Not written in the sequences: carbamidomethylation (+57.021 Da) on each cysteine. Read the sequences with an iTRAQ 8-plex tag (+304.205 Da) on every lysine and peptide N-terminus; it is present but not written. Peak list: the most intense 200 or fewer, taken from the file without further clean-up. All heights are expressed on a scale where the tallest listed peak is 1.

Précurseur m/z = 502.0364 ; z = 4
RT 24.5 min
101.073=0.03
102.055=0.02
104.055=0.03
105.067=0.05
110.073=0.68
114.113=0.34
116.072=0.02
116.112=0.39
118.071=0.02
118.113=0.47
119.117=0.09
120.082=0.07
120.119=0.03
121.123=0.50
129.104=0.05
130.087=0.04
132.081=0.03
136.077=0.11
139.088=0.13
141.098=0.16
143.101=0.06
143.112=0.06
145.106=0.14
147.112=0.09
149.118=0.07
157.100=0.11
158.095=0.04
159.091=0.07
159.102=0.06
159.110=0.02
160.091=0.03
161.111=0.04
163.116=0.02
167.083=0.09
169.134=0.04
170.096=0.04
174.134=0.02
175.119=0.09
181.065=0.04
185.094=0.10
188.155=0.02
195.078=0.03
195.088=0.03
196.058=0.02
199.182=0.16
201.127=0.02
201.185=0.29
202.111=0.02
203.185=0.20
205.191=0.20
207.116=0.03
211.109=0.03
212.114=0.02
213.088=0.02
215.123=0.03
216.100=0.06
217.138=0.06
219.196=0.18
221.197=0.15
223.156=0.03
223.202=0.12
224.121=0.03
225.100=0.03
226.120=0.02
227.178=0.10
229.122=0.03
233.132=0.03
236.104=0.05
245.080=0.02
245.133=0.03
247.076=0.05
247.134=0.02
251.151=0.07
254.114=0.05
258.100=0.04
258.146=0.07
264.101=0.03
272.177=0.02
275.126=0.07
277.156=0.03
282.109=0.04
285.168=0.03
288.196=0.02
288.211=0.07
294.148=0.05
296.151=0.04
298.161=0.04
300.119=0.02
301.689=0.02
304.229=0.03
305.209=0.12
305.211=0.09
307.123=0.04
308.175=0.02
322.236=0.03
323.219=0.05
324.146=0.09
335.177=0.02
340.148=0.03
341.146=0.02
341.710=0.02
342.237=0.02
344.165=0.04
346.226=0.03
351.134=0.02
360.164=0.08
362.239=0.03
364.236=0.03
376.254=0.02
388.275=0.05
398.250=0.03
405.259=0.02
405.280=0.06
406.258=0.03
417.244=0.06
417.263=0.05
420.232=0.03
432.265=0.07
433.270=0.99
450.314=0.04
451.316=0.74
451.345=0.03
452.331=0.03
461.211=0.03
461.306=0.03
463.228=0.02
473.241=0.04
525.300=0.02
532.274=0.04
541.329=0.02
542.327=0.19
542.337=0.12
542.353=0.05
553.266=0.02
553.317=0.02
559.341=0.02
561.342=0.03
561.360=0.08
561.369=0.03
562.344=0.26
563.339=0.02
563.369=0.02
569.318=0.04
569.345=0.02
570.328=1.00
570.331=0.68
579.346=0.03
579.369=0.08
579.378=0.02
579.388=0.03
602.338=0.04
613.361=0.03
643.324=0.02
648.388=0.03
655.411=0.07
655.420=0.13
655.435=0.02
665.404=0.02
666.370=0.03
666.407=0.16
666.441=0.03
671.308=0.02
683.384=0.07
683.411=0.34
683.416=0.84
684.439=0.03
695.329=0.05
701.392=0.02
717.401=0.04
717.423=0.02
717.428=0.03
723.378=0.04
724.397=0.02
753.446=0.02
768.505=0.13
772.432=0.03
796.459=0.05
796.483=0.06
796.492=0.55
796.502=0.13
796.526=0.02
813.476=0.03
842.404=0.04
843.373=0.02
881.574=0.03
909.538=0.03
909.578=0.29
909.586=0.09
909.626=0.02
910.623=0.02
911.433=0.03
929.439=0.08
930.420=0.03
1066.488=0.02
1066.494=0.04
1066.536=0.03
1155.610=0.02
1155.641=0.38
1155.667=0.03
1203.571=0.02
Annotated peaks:
imm(M) 104.055
imm(H) 110.073
tag reporter 114.113
tag reporter 116.112
tag reporter 118.113
tag reporter 119.117
tag reporter 120.119
int. PS-H2O 167.083
int. PS 185.094
int. DP 213.088
int. LM-CO 217.138
int. HL-CO 223.156
int. LM 245.133
int. MD 247.076
int. HL 251.151
b2-NH3 2+ 277.156
int. DPS-H2O 282.109
int. DPS 300.119
tag ion 305.211
int. HLI 364.236
a1 405.280
y5-NH3 2+ 417.244
b1 433.270
y1 451.316
int. ILMD 473.241
a2 542.337
y2-H2O 561.369
y2-NH3 562.344
b7-H2O 2+ 569.318
b2 570.331
y2 579.369
y3-H2O 648.388
a3 655.420
b3-H2O 665.404
y3 666.407
b3 683.416
y4 753.446
a4 768.505
b4 796.502
b5 909.586
b7 1155.641
Possible peptides:
1. QHLILMDPSSQK (prob. 0.99)
Modified residues: only the fixed ones | Calculated monoisotopic mass: 2004.1288 Da | Share of listed intensity explained: 44% | Bonds covered: 10 of 11 | Protein: Myosin XVB (TRAF3IP3, A0ABI8AM59) | Protein's organism: Felis catus | Precursor neutral mass: 2004.116 Da

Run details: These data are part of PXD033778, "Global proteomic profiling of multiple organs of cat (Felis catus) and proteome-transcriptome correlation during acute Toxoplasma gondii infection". The sample analysed here came from Felis catus. Sample conditions: time: 7 days post-infection. The digest was prepared with trypsin. Data were collected on TripleTOF 5600.